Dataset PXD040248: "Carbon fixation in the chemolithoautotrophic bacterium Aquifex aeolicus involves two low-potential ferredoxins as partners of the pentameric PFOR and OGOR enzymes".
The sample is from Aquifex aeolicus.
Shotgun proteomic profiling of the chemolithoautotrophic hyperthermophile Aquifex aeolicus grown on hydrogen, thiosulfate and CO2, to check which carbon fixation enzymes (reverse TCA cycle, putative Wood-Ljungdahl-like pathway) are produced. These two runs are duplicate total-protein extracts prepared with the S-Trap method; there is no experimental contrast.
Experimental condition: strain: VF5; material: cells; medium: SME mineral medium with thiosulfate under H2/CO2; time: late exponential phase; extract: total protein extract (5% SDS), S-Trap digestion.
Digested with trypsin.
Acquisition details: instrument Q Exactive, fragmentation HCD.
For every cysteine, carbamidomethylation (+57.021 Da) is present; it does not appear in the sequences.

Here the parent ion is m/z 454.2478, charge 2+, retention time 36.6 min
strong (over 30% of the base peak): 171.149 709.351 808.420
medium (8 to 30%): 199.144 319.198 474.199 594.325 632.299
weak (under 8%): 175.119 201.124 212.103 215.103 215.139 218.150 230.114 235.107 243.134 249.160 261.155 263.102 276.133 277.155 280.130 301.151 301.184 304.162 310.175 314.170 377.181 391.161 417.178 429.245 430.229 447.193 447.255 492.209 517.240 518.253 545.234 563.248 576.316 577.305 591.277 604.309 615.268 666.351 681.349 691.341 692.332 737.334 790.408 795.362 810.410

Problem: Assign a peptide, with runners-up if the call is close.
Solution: VVDFQTAK (confidence 99%)

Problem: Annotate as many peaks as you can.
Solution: [(171.149, "a2"), (199.144, "b2"), (201.124, "y2-NH3"), (212.103, "internal QT-H2O"), (215.103, "internal VD"), (218.150, "y2"), (230.114, "internal QT"), (235.107, "internal DF-CO"), (263.102, "internal DF"), (276.133, "internal FQ"), (301.151, "internal QTA"), (301.184, "y3-H2O"), (314.170, "b3"), (319.198, "y3"), (377.181, "internal FQT"), (391.161, "internal DFQ"), (429.245, "y4-H2O"), (430.229, "y4-NH3"), (447.255, "y4"), (492.209, "internal DFQT"), (576.316, "y5-H2O"), (594.325, "y5"), (691.341, "y6-H2O"), (709.351, "y6"), (790.408, "y7-H2O"), (808.420, "y7")]

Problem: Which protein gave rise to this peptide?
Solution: Glutamate-1-semialdehyde 2,1-aminomutase (hemL, O66998), residues 363 to 370.

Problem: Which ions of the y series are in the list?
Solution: y2, y3, y4, y5, y6 and y7.

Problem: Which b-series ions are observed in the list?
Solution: b2 and b3.